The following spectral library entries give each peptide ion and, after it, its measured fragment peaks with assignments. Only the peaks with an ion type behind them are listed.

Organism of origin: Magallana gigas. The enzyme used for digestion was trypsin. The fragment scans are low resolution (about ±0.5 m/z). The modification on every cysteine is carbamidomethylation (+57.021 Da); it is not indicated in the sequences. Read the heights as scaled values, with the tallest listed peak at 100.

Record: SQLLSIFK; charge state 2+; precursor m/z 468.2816
198.09[2%] = b2-H2O
199.03[4%] = b2-NH3
216.08[43%] = b2
294.25[4%] = y2
329.21[18%] = b3
407.29[3%] = y3
494.26[20%] = y4
495.34[7%] = y4 isotope
511.22[2%] = b5-H2O
529.26[2%] = b5
607.34[41%] = y5
608.36[11%] = y5 isotope
642.40[2%] = b6
720.46[100%] = y6
721.42[32%] = y6 isotope
789.58[2%] = b7
How sure: secure

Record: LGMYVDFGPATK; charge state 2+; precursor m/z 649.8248
416.32[18%] = y4
437.30[12%] = a4
473.33[21%] = y5
620.34[39%] = y6
621.40[17%] = y6 isotope
640.56[100%] = precursor-H2O²⁺
735.41[74%] = y7
736.38[18%] = y7 isotope
834.46[55%] = y8
835.46[14%] = y8 isotope
883.41[14%] = b8
997.48[34%] = y9
How sure: secure

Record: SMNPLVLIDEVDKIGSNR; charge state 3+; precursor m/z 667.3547
219.11[2%] = b2
566.69[2%] = y10²⁺
594.83[25%] = y16³⁺
623.51[5%] = y11²⁺
642.48[3%] = b6
680.08[9%] = y12²⁺
729.65[7%] = y13²⁺
786.16[2%] = y14²⁺
834.72[79%] = y15²⁺
891.74[100%] = y16²⁺
How sure: secure

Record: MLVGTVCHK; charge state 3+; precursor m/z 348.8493
129.17[3%] = y1-H2O
147.13[7%] = y1
217.21[21%] = a2
245.22[14%] = b2
391.69[9%] = y7-H2O²⁺
400.91[100%] = y7²⁺
444.35[4%] = y3
457.45[95%] = y8²⁺
701.40[2%] = y6
How sure: probable

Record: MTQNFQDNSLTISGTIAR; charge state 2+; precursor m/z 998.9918
517.20[22%] = y5
586.27[7%] = y6-H2O
604.33[100%] = y6
622.30[10%] = b5
717.41[31%] = y7
718.48[8%] = y7 isotope
733.33[8%] = b6-NH3
750.36[4%] = b6
818.47[52%] = y8
819.44[16%] = y8 isotope
848.41[4%] = b7-NH3
865.41[11%] = b7
874.19[12%] = y16-H2O²⁺
883.01[17%] = y16²⁺
931.55[16%] = y9
932.64[6%] = y9 isotope
979.42[4%] = b8
1018.56[18%] = y10
1019.52[6%] = y10 isotope
1049.35[5%] = b9-NH3
1114.76[4%] = y11-H2O
1132.69[23%] = y11
1133.61[13%] = y11 isotope
1161.48[6%] = b10-H2O
1162.40[9%] = b10-NH3
1163.53[7%] = b10-NH3 isotope
1179.48[8%] = b10
1230.69[4%] = y12-NH3
1247.63[26%] = y12
1248.68[11%] = y12 isotope
1262.47[9%] = b11-H2O
1280.60[6%] = b11
1357.63[6%] = y13-H2O
1375.64[44%] = y13
1376.64[35%] = y13 isotope
1393.60[9%] = b12
1394.60[7%] = b12 isotope
1480.66[5%] = b13
1522.80[9%] = y14
1523.78[5%] = y14 isotope
1636.81[6%] = y15
1637.73[7%] = y15 isotope
1822.80[5%] = b17
How sure: secure